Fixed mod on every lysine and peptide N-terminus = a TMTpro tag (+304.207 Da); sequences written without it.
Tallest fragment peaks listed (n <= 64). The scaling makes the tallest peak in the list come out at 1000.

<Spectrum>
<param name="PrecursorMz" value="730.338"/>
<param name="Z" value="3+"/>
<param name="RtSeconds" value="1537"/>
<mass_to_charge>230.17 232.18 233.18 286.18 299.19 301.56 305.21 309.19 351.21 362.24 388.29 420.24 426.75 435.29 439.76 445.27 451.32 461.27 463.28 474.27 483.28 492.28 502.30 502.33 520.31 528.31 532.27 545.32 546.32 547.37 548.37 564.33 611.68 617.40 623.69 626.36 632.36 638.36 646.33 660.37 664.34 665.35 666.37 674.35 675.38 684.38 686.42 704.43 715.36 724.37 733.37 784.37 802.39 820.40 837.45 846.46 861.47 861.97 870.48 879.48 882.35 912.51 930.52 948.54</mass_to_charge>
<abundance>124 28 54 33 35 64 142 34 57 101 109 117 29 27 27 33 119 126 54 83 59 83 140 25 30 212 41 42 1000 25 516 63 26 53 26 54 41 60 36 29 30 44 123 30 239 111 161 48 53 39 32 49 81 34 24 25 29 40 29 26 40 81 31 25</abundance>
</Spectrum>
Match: GTT[Phospho]PPRS[Phospho]PESS[Phospho]PK (95%)
Molecular formula: C72[13C]14H146N19[15N]4O36P3
Protein's organism: Mus musculus
Neutral mass: 2187.992 Da
Peak labels: tag ion (305.21), internal-PPR (351.21), b_1+ (362.24), a_2+ (435.29), b_2-H2O+ (445.27), y_1+ (451.32), b_2+ (463.28), b_7-H3PO4++ (532.27), b_3-H3PO4+ (546.32), y_2+ (548.37), y_3-H3PO4+ (617.40), y_4-H3PO4+ (704.43), y_10-H3PO4++ (724.37), b_5-H2O+ (820.40), y_6-H3PO4+ (930.52)

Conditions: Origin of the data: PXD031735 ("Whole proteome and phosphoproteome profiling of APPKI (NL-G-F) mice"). Sample species: Mus musculus. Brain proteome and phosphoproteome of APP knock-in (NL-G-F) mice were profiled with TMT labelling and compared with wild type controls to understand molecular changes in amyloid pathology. Experimental condition: material: brain. Cleavage enzyme: trypsin. Mass spectrometer Q Exactive HF, fragmentation HCD.